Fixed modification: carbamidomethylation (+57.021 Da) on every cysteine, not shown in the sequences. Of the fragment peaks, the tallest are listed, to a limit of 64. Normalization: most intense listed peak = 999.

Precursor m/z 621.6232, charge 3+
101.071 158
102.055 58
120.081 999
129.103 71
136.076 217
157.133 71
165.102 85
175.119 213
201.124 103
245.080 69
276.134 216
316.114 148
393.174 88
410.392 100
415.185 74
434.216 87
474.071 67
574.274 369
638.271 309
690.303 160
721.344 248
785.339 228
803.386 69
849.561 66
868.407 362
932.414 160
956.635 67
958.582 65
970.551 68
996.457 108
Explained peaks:
  175.119 y(1)+ +R
  434.216 y(3)+ +CV
  638.271 y(5)+ +GM(+15.99)
  785.339 y(6)+ +F
  393.174 y(6)++
  932.414 y(7)+ +F
  276.134 b(2)+ +FQ
  690.303 b(6)+
  803.386 b(7)+ +I
  574.274 y(5)-CH4SO+
  721.344 y(6)-CH4SO+
  868.407 y(7)-CH4SO+
  316.114 internal-DEA
  101.071 Imm-Q
  102.055 Imm-E
  120.081 Imm-F
Best hit: FQVDEAIQFFGM(+15.99)CVR - 99%
Modified residues: oxidation on M12; Elemental formula: C83H123N21O24S2; Calculated monoisotopic mass: 1861.8491 Da; Precursor mass error: -0.7 ppm; Backbone bonds with an ion: 8 of 14; Observed mass: 1861.848 Da; Order taken from the database: F1-Q2, V3-A6, G11-M12, C13-V14

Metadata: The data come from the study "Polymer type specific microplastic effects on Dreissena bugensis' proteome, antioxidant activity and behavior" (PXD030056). This one is from Dreissena rostriformis bugensis. Cleaved with trypsin. What were the spectra measured on? Q Exactive HF-X.